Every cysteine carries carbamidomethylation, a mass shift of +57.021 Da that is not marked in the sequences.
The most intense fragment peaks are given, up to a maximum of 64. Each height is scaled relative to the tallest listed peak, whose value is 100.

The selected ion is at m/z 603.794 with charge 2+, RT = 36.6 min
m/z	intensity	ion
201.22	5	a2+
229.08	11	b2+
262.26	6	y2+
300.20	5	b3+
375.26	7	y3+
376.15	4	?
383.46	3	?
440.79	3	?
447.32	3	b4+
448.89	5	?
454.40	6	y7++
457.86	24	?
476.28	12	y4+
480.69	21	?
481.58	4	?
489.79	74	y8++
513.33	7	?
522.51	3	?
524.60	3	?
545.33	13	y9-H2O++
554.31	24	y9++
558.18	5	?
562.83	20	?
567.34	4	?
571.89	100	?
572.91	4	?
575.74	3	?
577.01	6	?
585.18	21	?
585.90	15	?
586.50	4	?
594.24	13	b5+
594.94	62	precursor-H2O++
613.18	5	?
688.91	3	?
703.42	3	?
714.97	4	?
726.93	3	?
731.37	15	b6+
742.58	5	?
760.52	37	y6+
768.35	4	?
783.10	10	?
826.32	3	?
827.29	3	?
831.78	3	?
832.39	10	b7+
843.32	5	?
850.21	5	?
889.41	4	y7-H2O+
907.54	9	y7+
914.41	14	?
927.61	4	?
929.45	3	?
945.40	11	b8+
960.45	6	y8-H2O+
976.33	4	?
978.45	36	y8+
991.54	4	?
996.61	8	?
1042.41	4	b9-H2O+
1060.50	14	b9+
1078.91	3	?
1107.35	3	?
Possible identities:
1. VEAM(+15.99)FHTLDK (very strong, 99%)
Chemical formula: C53H83N13O17S
Monoisotopic mass: 1205.5751 Da
Explained intensity: 52%
Source protein: Metabotropic glutamate receptor 1 (Grm1, P97772)
Position in protein: 79-88
Order not shown by the fragments: none

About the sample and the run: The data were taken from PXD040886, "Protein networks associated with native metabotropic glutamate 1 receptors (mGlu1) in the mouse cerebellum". This sample is of Mus musculus origin. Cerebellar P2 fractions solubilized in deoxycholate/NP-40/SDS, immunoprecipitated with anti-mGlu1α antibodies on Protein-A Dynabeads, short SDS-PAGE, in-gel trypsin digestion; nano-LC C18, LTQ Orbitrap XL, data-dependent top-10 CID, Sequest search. Digestion enzyme: trypsin. Fragmentation by CID. Fragments were measured at unit resolution, so match them within 0.5 m/z.